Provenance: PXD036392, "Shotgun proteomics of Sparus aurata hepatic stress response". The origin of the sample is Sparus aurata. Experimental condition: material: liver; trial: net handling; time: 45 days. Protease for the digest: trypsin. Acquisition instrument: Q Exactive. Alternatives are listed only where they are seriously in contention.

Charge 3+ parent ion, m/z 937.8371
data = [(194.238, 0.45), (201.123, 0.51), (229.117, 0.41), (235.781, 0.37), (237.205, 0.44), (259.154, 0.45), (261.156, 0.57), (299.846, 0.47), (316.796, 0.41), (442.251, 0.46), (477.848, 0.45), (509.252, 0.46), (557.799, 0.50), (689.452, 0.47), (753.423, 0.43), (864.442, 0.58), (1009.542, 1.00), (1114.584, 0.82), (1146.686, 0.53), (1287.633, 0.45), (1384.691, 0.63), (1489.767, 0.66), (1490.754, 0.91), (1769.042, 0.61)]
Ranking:
* SLISVRNENTFLDLTVQQIEHLNK (fairly confident, 90%)
Chemical formula: C123H203N35O40
Precursor mass error: -1.1 ppm
Explained intensity: 34%
Organism: Sparus aurata
Order not shown by the fragments: S1-L2, I3-T10, F11-D13, L14-V16, I19-L22, N23-K24
Marked peaks: y2 +NK 261.16 | y6 753.42 | y8 +QQ 1009.54 | b2 +SL 201.12 | b10 1114.58 | b10(2+) 557.80 | b13 +FLD 1489.77